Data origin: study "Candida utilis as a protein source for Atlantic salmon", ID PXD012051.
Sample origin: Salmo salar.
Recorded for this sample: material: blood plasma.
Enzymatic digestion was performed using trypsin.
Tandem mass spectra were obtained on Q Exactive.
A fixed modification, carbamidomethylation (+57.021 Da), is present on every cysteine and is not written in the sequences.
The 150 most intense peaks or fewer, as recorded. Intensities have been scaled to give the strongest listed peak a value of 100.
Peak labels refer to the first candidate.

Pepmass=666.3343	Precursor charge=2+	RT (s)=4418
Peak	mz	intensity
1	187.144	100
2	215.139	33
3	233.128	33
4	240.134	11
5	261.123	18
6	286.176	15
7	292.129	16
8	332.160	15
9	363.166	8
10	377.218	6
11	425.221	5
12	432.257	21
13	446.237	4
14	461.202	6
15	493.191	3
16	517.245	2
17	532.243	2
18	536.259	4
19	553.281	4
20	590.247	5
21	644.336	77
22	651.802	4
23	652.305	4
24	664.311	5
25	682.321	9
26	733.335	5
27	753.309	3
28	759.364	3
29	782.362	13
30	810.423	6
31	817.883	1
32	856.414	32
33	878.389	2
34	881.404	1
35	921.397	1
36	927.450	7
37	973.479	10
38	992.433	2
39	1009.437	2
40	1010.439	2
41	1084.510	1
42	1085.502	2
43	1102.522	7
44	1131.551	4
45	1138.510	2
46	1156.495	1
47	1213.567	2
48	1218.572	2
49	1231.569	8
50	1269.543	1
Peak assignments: y(4) = 432.257, y(6) +PD = 644.336, y(7) +D = 759.364, y(8) +P = 856.414, y(9) +A = 927.450, y(11) +GF = 1131.551, y(12) +S = 1218.572, b(3)-H2O = 240.134, SGF internal = 292.129, SGFA internal = 363.166
Peptide call: LSGFAPDPDSLGR, high, 99%
PTMs: none | Elemental formula: C58H90N16O20 | Monoisotopic mass: 1330.6517 Da | Mass error: +1.7 ppm | Backbone bonds with an ion: 7 of 12 | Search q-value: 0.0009 | Precursor neutral mass: 1330.654 Da | Specificity: one end was not made by the enzyme